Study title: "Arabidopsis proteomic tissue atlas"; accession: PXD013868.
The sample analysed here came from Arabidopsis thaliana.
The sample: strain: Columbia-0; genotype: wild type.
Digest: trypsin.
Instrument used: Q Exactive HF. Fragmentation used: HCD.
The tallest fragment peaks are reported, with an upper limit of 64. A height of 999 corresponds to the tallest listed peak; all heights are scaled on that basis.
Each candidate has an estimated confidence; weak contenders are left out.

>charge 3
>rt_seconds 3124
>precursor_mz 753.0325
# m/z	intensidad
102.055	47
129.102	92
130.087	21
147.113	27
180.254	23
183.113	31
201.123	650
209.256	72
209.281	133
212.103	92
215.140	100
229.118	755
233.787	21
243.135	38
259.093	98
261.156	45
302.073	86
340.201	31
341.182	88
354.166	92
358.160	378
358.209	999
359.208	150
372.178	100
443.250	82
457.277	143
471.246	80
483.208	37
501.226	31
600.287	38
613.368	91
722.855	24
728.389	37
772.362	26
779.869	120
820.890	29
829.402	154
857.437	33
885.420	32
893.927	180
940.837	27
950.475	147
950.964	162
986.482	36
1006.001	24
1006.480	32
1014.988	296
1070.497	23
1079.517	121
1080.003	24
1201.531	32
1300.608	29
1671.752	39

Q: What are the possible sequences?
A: VEEIEVNTDNKEEDGVVPNK
Reliability: secure

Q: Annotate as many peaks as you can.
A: y3+ = 358.209, b2+ = 229.118, a2+ = 201.123, b3+ = 358.160, y18++ = 1014.988, y16++ = 893.927, y15++ = 829.402, y17++ = 950.475, y4+ = 457.277, y19++ = 1079.517, y14++ = 779.869, internal-EI-CO = 215.140, internal-EEI = 372.178, internal-EE = 259.093, y1-H2O+ = 129.102, internal-PN = 212.103, internal-EEI-H2O = 354.166, y6+ = 613.368, y3-NH3+ = 341.182, a4+ = 443.250, b4+ = 471.246, imm E = 102.055, y2+ = 261.156, internal-EI = 243.135, b5+ = 600.287, y7+ = 728.389, y9+ = 986.482, y8+ = 857.437, y18-NH3++ = 1006.480, y16-NH3++ = 885.420, y3-H2O+ = 340.201, y15-NH3++ = 820.890, y1+ = 147.113, y13++ = 722.855, y19-H2O++ = 1070.497, y1-NH3+ = 130.087

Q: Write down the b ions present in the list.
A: b2, b3, b4 and b5.

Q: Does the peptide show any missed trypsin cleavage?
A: Uncut after K11; total 1.